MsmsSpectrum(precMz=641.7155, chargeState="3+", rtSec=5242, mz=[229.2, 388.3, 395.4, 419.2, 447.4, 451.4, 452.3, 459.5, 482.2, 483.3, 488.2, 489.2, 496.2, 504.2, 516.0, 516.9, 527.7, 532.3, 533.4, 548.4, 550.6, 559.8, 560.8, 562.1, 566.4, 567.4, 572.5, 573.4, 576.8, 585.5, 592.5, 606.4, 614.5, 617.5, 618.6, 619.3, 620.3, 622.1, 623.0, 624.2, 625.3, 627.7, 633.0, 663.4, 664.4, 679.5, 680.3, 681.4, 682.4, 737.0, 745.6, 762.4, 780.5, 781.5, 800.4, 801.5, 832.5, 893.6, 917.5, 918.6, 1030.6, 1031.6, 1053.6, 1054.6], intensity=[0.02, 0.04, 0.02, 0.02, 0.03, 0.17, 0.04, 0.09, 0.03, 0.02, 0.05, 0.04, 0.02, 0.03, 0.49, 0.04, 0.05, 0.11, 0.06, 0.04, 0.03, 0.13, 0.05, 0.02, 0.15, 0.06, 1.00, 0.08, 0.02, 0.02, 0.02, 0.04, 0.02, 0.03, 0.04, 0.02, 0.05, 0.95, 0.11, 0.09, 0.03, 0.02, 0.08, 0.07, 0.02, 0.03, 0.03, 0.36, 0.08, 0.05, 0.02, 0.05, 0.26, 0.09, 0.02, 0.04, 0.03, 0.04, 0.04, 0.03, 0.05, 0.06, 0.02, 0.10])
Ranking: {"(+304.21)-IEELQLIVN(+0.98)DK(+304.21)": "99%"}
Modified residues: a TMTpro tag on the N-terminus, deamidation on N9 and a TMTpro tag on K11
Formula: C74[13C]14H149N15[15N]4O27
Precursor error: +1.3 ppm
Bond coverage: 6 of 10
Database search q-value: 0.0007
Taxon: Homo sapiens
Precursor neutral mass: 1922.125 Da
Marked peaks:
572.5: b7++
622.1: b8++
516.0: b6++
681.4: y3+
780.5: y4+
451.4: y1+
566.4: y2+
459.5: b5++
781.5: y4+ M+1
682.4: y3+ M+1
663.4: y3-H2O+
567.4: y2+ M+1
1030.6: b6+
762.4: y4-H2O+
737.0: b10++
452.3: y1+ M+1
548.4: y2-H2O+
893.6: y5+
917.5: b5+
447.4: y5++
679.5: b9++

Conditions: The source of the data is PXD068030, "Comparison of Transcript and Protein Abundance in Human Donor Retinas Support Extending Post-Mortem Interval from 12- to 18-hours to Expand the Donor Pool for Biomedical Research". The sample was prepared from Homo sapiens. Sample conditions: material: retina (macular punch inferior to fovea); mixed in multiplex: post-mortem interval 12 h and 18 h, 7 donors; fraction: high pH fraction 26% acetonitrile. The digestion used trypsin. The measurements used Orbitrap Eclipse as the mass spectrometer and CID for fragmentation. Low-resolution MS/MS; allow 0.5 m/z on fragment masses.